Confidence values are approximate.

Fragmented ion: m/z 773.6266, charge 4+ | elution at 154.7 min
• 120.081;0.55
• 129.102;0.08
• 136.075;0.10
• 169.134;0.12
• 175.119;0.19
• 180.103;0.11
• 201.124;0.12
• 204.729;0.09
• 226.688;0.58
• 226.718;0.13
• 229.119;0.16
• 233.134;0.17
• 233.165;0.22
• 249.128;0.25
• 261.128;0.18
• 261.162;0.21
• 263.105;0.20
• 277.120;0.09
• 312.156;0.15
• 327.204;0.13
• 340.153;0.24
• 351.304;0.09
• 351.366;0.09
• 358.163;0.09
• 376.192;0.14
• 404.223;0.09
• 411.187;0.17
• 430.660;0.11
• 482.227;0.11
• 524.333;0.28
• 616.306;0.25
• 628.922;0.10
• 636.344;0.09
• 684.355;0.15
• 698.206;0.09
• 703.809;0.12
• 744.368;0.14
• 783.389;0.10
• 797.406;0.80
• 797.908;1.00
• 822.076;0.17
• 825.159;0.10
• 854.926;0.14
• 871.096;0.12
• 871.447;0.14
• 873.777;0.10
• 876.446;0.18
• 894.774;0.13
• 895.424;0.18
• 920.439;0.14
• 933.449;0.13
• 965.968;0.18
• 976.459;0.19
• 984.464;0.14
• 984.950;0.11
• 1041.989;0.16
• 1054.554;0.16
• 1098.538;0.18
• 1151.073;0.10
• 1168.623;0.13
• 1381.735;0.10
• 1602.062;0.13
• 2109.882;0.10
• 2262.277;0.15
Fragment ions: 797.908: y13 2+ isotope | 797.406: y13 2+ | 120.081: immonium F | 524.333: y4 | 263.105: b2 | 175.119: y1 | 1098.538: y18 2+ | 1041.989: y17 2+ | 684.355: y11 2+ | 984.464: y16 2+ | 376.192: b3 | 854.926: y14 2+ | 920.439: y15 2+ | 636.344: b5
Top candidate: FDLLFIM[+15.9949]LDQMDPEQDREISDHVLR (secure)
Mods: oxidation on M7
Chemical formula: C135H211N35O44S2
Error: -0.6 ppm
Organism: Homo sapiens
Precursor neutral mass: 3090.477 Da
Order taken from the database: F1-D2, L4-F5, I6-M7, P13-E14, Q15-D21, H22-L24

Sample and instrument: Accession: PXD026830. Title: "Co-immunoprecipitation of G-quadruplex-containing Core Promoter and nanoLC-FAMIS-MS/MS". The sample material stems from Homo sapiens. Cleavage enzyme: trypsin. Measured on Orbitrap Exploris 480 (HCD).